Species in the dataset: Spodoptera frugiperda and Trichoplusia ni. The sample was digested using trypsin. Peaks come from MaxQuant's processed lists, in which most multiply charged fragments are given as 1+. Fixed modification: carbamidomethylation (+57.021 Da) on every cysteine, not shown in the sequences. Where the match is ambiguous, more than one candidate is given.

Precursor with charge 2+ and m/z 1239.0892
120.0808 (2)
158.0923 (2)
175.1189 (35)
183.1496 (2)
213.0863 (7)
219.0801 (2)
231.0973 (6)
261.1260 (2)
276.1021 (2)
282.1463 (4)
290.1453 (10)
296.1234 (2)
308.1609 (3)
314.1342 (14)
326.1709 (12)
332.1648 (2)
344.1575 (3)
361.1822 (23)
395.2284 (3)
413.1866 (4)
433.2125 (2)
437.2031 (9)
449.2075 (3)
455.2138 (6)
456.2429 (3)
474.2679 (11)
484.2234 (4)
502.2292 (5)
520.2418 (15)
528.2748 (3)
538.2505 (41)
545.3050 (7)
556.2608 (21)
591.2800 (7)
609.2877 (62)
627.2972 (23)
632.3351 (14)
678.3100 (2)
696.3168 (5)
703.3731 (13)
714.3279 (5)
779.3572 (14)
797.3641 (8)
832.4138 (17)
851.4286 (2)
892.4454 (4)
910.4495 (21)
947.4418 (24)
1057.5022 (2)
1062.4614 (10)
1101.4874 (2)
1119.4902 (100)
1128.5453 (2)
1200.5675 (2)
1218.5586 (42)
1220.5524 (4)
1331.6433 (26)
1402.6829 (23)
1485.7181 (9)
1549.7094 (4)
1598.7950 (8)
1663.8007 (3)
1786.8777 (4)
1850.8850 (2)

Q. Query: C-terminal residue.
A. R (arginine).

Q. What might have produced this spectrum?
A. {"(-17.03)-QLTETASTLM(+15.99)ALVGDDEASALADR": "confident"}

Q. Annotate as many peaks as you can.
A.
| m/z | ion |
|---|---|
| 1119.4902 | y11 |
| 609.2877 | b6-H2O |
| 1218.5586 | y12 |
| 538.2505 | b5-H2O |
| 175.1189 | y1 |
| 1331.6433 | y13 |
| 947.4418 | y9 |
| 1402.6829 | y14 |
| 627.2972 | b6 |
| 361.1822 | y3 |
| 910.4495 | b9-H2O |
| 556.2608 | b5 |
| 832.4138 | y8 |
| 632.3351 | y6 |
| 703.3731 | y7 |
| 326.1709 | b3 |
| 474.2679 | y4 |
| 290.1453 | y2 |
| 1062.4614 | y10 |
| 1485.7181 | y15-CH4SO |
| 437.2031 | b4-H2O |
| 1598.7950 | y16-CH4SO |
| 797.3641 | b8-H2O |
| 213.0863 | internal-TE-H2O |
| 545.3050 | y5 |
| 231.0973 | internal-TE |
| 455.2138 | b4 |
| 714.3279 | b7 |
| 696.3168 | b7-H2O |
| 1549.7094 | y15 |
| 1786.8777 | y18-CH4SO |
| 449.2075 | internal-STLM(+15.99) |
| 308.1609 | b3-H2O |
| 528.2748 | y5-NH3 |
| 344.1575 | y3-NH3 |
| 261.1260 | internal-LM(+15.99) |
| 332.1648 | internal-LM(+15.99)A |
| 219.0801 | internal-M(+15.99)A |
| 433.2125 | internal-TLM(+15.99)A |
| 1101.4874 | y11-H2O |
| 158.0923 | y1-NH3 |
| 1850.8850 | y18 |

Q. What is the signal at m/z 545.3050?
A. Peak at m/z 545.3050, assigned y5: the last 5 residues (ALADR), charge 1+.